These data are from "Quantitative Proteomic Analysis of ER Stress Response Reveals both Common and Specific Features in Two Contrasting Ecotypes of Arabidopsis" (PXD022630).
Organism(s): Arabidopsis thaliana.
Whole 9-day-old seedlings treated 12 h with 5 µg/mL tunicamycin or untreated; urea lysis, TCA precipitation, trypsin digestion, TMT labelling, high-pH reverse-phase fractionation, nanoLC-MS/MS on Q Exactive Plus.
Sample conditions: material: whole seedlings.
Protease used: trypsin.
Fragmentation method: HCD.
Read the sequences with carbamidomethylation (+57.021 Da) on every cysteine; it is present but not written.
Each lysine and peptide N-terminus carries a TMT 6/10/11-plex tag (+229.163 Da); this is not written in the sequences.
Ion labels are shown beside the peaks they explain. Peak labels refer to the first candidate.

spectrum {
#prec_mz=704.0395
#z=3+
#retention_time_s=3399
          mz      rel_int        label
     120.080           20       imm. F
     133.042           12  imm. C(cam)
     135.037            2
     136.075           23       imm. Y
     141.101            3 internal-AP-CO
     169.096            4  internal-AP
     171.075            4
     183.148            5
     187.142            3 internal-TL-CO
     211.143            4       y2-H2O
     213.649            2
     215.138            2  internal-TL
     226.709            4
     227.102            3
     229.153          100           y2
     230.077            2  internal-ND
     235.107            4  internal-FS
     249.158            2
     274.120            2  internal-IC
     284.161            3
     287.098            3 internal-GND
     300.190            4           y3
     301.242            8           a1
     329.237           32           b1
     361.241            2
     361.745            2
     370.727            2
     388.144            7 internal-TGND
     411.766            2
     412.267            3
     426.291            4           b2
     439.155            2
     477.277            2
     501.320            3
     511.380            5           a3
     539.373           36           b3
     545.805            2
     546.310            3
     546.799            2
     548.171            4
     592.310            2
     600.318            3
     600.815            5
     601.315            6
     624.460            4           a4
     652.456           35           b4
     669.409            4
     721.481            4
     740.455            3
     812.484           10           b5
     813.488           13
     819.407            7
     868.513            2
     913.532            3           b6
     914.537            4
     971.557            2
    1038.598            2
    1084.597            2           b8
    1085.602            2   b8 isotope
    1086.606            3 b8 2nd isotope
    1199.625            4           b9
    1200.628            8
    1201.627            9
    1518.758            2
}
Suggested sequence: VPIICTGNDFSTLYAPL
Confidence: confident
Elemental formula: C94[13C]4H153N20[15N]O28S; Theoretical neutral mass: 2109.1019 Da; Precursor error: -2.5 ppm; Intensity explained: 72%; Termini: one end was not made by the enzyme; Residues whose order the peaks leave open: G7-N8, F10-Y14, P16-L17